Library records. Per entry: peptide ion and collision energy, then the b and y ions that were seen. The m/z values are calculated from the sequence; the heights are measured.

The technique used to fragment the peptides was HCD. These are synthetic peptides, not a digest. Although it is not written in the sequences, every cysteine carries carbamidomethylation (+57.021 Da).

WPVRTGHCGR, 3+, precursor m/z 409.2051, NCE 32
175.1190, Intensität 0.226 y1 / 232.1404, Intensität 0.024 y2 / 265.1186, Intensität 0.011 y4^2 / 344.1532, Intensität 0.012 y6^2 / 349.1927, Intensität 0.030 b6^2 / 383.2078, Intensität 0.011 b3
392.1711, Intensität 0.062 y3 / 422.2038, Intensität 0.053 y7^2 / 471.7379, Intensität 0.090 y8^2 / 520.2643, Intensität 1.000 y9^2 / 526.2482, Intensität 0.010 b9^2 / 529.2300, Intensität 0.019 y4
586.2515, Intensität 0.027 y5 / 687.2991, Intensität 0.047 y6

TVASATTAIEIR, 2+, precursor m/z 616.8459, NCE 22
175.1190, Intensität 0.042 y1 / 201.1234, Intensität 0.688 b2 / 272.1605, Intensität 0.246 b3 / 288.2030, Intensität 0.067 y2 / 359.1925, Intensität 0.089 b4 / 402.2347, Intensität 0.023 y7^2
417.2456, Intensität 0.116 y3 / 430.2296, Intensität 0.079 b5 / 437.7533, Intensität 0.010 y8^2 / 481.2693, Intensität 0.067 y9^2 / 516.7878, Intensität 0.172 y10^2 / 530.3297, Intensität 0.161 y4
566.3220, Intensität 0.023 y11^2 / 601.3668, Intensität 0.174 y5 / 632.3250, Intensität 0.017 b7 / 702.4145, Intensität 0.231 y6 / 803.4622, Intensität 0.463 y7 / 816.4462, Intensität 0.021 b9
874.4993, Intensität 0.204 y8 / 945.4888, Intensität 0.015 b10 / 961.5313, Intensität 0.390 y9 / 1032.5684, Intensität 1.000 y10 / 1058.5729, Intensität 0.006 b11

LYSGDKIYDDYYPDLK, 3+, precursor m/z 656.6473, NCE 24
147.1128, Intensität 0.044 y1 / 260.1969, Intensität 0.135 y2 / 277.1547, Intensität 0.184 b2 / 364.1867, Intensität 0.024 b3 / 375.2238, Intensität 0.017 y3 / 399.7053, Intensität 0.008 y6^2
472.2766, Intensität 0.136 y4 / 585.7693, Intensität 0.012 b10^2 / 635.3399, Intensität 0.079 y5 / 664.3301, Intensität 0.035 b6 / 716.8534, Intensität 0.017 y11^2 / 777.4141, Intensität 0.023 b7
798.4033, Intensität 0.050 y6 / 802.8776, Intensität 0.079 y13^2 / 846.3936, Intensität 1.000 y14^2 / 913.4302, Intensität 0.044 y7 / 927.9252, Intensität 0.210 y15^2 / 1028.4572, Intensität 0.040 y8
1170.5314, Intensität 0.022 b10 / 1191.5204, Intensität 0.053 y9 / 1304.6045, Intensität 0.017 y10 / 1333.5947, Intensität 0.015 b11

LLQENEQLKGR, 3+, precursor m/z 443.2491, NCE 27
175.1190, Intensität 0.022 y1 / 180.6213, Intensität 0.003 y3^2 / 227.1754, Intensität 0.216 b2 / 232.1404, Intensität 0.170 y2 / 301.1927, Intensität 0.017 y5^2 / 355.2340, Intensität 0.022 b3
360.2354, Intensität 0.117 y3 / 365.7140, Intensität 0.030 y6^2 / 422.7354, Intensität 0.156 y7^2 / 473.3195, Intensität 0.096 y4 / 487.2567, Intensität 0.376 y8^2 / 551.2860, Intensität 1.000 y9^2
601.3780, Intensität 0.075 y5 / 607.8280, Intensität 0.520 y10^2 / 727.3621, Intensität 0.005 b6 / 730.4206, Intensität 0.051 y6 / 844.4636, Intensität 0.110 y7 / 855.4207, Intensität 0.006 b7
973.5061, Intensität 0.073 y8

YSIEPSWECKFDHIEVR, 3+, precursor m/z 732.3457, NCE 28
175.1190, Intensität 0.063 y1 / 251.1026, Intensität 0.170 b2 / 274.1874, Intensität 0.096 y2 / 364.1867, Intensität 0.024 b3 / 403.2299, Intensität 0.038 y3 / 493.2293, Intensität 0.059 b4
516.3140, Intensität 0.025 y4 / 602.3006, Intensität 0.058 y9^2 / 653.3729, Intensität 0.139 y5 / 666.8219, Intensität 0.021 y10^2 / 759.8616, Intensität 0.086 y11^2 / 768.3999, Intensität 0.051 y6
803.3776, Intensität 0.104 y12^2 / 851.9039, Intensität 1.000 y13^2 / 915.4683, Intensität 0.079 y7 / 916.4252, Intensität 0.147 y14^2 / 972.9673, Intensität 0.123 y15^2 / 1016.4833, Intensität 0.112 y16^2
1043.5632, Intensität 0.023 y8 / 1203.5939, Intensität 0.055 y9 / 1332.6365, Intensität 0.028 y10

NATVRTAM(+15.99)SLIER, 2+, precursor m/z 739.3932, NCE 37
175.1190, Intensität 1.000 y1 / 186.0873, Intensität 0.240 b2 / 287.1350, Intensität 0.305 b3 / 304.1616, Intensität 0.067 y2 / 417.2456, Intensität 0.051 y3 / 530.3297, Intensität 0.170 y4
542.3045, Intensität 0.124 b5 / 596.3293, Intensität 0.026 y10^2 / 617.3617, Intensität 0.152 y5 / 643.3522, Intensität 0.033 b6 / 714.3893, Intensität 0.025 b7 / 936.4819, Intensität 0.041 y8
948.4567, Intensität 0.085 b9 / 1061.5408, Intensität 0.093 b10 / 1174.6249, Intensität 0.066 b11

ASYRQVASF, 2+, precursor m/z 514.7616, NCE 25
159.0764, Intensität 0.099 b2 / 166.0863, Intensität 0.595 y1 / 253.1183, Intensität 0.825 y2 / 324.1554, Intensität 0.069 y3 / 353.1876, Intensität 0.098 b6^2 / 388.7061, Intensität 0.077 b7^2
423.2238, Intensität 0.084 y4 / 432.2221, Intensität 0.099 b8^2 / 478.2408, Intensität 0.047 b4 / 479.2431, Intensität 0.015 y8^2 / 606.2994, Intensität 0.079 b5 / 705.3679, Intensität 0.403 b6
707.3835, Intensität 0.046 y6 / 776.4050, Intensität 1.000 b7 / 863.4370, Intensität 0.405 b8 / 870.4468, Intensität 0.078 y7 / 957.4789, Intensität 0.020 y8

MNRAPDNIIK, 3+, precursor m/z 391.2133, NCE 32
147.1128, Intensität 1.000 y1 / 201.5995, Intensität 0.153 b3^2 / 237.1181, Intensität 0.043 b4^2 / 260.1969, Intensität 0.693 y2 / 343.1580, Intensität 0.112 b6^2 / 350.2054, Intensität 0.047 y6^2
373.2809, Intensität 0.102 y3 / 400.1794, Intensität 0.027 b7^2 / 402.1918, Intensität 0.373 b3 / 463.7745, Intensität 0.130 y8^2 / 473.2289, Intensität 0.298 b4 / 487.3239, Intensität 0.196 y4
520.7960, Intensität 0.426 y9^2 / 602.3508, Intensität 0.053 y5 / 685.3086, Intensität 0.211 b6 / 699.4036, Intensität 0.144 y6 / 799.3516, Intensität 0.361 b7

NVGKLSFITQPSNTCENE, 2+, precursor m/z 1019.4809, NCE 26
214.1186, Intensität 0.044 b2 / 262.1034, Intensität 0.032 y2 / 391.1460, Intensität 0.020 y3 / 399.2350, Intensität 0.026 b4 / 512.3191, Intensität 0.066 b5 / 551.1766, Intensität 0.056 y4
599.3511, Intensität 0.044 b6 / 652.2243, Intensität 0.037 y5 / 744.3963, Intensität 0.007 b14^2 / 746.4196, Intensität 0.087 b7 / 766.2672, Intensität 0.026 y6 / 853.2993, Intensität 0.019 y7
859.5036, Intensität 0.215 b8 / 888.9329, Intensität 0.019 b16^2 / 912.9253, Intensität 0.045 y16^2 / 945.9543, Intensität 0.028 b17^2 / 950.3520, Intensität 1.000 y8 / 960.5513, Intensität 0.116 b9
1078.4105, Intensität 0.075 y9 / 1088.6099, Intensität 0.508 b10 / 1179.4583, Intensität 0.131 y10 / 1185.6626, Intensität 0.012 b11 / 1272.6947, Intensität 0.022 b12 / 1292.5424, Intensität 0.035 y11
1386.7375, Intensität 0.039 b13 / 1439.6107, Intensität 0.022 y12 / 1487.7853, Intensität 0.037 b14 / 1526.6428, Intensität 0.019 y13 / 1647.8159, Intensität 0.018 b15 / 1776.8585, Intensität 0.009 b16
1824.8433, Intensität 0.022 y16